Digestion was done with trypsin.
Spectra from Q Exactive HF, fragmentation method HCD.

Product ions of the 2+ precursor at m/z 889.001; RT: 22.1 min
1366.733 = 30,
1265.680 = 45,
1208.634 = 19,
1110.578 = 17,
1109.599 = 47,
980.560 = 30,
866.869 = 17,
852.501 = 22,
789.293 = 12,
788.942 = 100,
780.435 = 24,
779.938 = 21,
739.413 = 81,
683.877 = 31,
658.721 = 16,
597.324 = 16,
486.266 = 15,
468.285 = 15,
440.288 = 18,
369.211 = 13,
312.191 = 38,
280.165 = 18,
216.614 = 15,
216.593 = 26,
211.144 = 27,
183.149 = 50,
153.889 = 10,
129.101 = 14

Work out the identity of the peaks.
486.266 (y4), 739.413 (y6 +PR), 852.501 (y7 +L), 980.560 (y8 +Q), 1109.599 (y9 +E), 1265.680 (y11 +GV), 1366.733 (y12 +T), 683.877 (y12(2+)), 788.942 (y14(2+) +PL), 129.101 (y1-H2O), 779.938 (y14-H2O(2+)), 780.435 (y14-NH3(2+)), 280.165 (b3-H2O), 183.149 (PL-CO internal), 211.144 (PL internal), 312.191 (TPL internal), 369.211 (PLTG internal), 597.324 (PLTGVE internal)

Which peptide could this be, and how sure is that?
VTPLTGVEQLPRPNQK, probability 99%

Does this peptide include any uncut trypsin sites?
Missed sites: 0.

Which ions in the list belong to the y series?
y4, y6, y7, y8, y9, y11, y12 and y14.